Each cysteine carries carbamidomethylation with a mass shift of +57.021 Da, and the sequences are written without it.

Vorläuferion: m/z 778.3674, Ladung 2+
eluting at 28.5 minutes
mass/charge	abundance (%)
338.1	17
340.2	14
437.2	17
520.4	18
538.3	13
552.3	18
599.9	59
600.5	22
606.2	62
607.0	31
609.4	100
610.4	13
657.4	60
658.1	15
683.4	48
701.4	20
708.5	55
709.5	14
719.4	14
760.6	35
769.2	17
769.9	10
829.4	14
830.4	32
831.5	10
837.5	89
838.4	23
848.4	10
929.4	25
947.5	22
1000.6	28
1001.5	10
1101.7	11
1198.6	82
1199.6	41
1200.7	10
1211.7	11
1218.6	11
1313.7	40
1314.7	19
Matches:
1. EIDPTYEVGDVYR	0.99
Modified residues: none
Monoisotopic mass: 1554.7202 Da
Explained intensity: 76%
Backbone bonds with an ion: 9 of 12
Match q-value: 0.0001
Observed mass: 1554.720 Da
Residues the ladder does not order: E1-I2, D10-V11, Y12-R13
Assigned peaks: y5 (609.4); y7 (837.5); y10 (1198.6); y11^2 (657.4); y10^2 (599.9); y6 (708.5); y10 iso1 (1199.6); y11 (1313.7); b7-H2O (830.4); y8 (1000.6); b8-H2O (929.4); y7 iso1 (838.4); b8 (947.5); b6-H2O (701.4); y11 iso1 (1314.7); y4 (552.3); y2 (338.1); y3 or b4-H2O (437.2); precursor-H2O^2 (769.2); b6 (719.4); y6 iso1 (709.5); b3-H2O (340.2); b5-H2O (538.3); y5 iso1 (610.4); b11 (1218.6); y9 (1101.7); y8 iso1 (1001.5); b7-H2O iso1 (831.5); b7 (848.4)

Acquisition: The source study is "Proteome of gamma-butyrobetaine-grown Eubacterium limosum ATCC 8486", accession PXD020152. Sample species: Eubacterium limosum. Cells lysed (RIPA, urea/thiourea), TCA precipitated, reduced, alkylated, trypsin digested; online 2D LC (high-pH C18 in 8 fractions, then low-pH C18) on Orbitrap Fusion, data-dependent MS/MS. The sample: strain: ATCC 8486; genome: CP019962.1; material: cells; treatment: gamma-butyrobetaine as growth substrate; dose: 50 mM; medium: defined anaerobic low salt medium. Digestion of the proteins employed trypsin. Note that the instrument was Orbitrap Fusion. Expect fragment mass errors of up to 0.5 m/z.